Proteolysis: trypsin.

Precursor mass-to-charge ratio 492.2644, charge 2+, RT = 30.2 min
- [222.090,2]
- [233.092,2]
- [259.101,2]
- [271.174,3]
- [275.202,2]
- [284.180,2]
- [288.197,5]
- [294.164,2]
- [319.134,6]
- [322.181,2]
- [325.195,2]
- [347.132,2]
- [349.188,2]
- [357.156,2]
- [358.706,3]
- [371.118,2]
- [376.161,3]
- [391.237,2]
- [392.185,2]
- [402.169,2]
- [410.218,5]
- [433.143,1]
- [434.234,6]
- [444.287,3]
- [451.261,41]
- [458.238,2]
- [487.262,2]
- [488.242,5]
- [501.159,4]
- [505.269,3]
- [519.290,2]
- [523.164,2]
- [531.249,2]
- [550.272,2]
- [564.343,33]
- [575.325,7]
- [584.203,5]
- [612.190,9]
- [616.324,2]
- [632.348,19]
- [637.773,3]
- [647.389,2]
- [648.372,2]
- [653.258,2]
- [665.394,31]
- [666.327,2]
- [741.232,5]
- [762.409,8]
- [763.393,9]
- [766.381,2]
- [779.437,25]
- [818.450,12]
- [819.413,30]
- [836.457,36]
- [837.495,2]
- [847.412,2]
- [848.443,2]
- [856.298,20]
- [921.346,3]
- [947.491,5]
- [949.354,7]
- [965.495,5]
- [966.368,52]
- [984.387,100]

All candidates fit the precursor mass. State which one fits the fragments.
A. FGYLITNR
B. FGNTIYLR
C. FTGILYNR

FGNTIYLR, option B. Compare the matched b and y ions: 2 for A, 7 for B and 1 for C.

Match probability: 99%
Peaks accounted for:
271.174 y2-NH3
288.197 y2
319.134 b3
402.169 b4-H2O
410.218 y7-NH3 2+
434.234 y3-NH3
451.261 y3
564.343 y4
647.389 y5-H2O
648.372 y5-NH3
665.394 y5
762.409 y6-NH3
779.437 y6
818.450 y7-H2O
819.413 y7-NH3
836.457 y7